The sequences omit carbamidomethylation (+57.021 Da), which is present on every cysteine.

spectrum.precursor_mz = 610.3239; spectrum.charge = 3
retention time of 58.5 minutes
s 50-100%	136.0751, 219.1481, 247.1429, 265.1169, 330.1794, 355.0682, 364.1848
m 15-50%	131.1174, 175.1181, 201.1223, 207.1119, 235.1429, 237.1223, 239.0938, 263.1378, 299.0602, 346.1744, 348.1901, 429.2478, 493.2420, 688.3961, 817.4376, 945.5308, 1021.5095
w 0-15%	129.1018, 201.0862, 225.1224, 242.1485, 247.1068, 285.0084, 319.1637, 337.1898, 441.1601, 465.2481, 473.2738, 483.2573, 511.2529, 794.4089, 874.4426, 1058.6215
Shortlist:
  LQEEAEAIKESALLER | 90%
PTMs: none
Theoretical neutral mass: 1827.9578 Da
Intensity explained: 13%
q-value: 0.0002
Protein match: LysM domain-containing protein (NITMOv2_2298, A0A0K2GCW8)
Residues: 98-113
Peaks accounted for: 175.1181 is y1 | 688.3961 is y6 | 817.4376 is y7 | 945.5308 is y8 | 473.2738 is y8++ | 1058.6215 is y9 | 794.4089 is y14++ | 242.1485 is b2 | 225.1224 is b2-NH3

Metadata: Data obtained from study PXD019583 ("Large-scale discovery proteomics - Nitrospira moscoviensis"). Sample from Nitrospira moscoviensis. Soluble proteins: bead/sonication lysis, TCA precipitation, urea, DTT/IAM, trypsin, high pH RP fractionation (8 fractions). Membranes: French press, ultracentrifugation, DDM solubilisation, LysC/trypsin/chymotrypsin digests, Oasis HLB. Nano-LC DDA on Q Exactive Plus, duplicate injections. Experimental condition: run type: fraction series; strain: M-1; genome: NZ_CP011801.1; material: cells; medium: NOB mineral salts medium with nitrite; setting: membrane bioreactor, steady state; extract: soluble protein fraction, high pH reversed-phase fractionated; fraction: high pH fraction 3. Proteolytic enzyme: trypsin.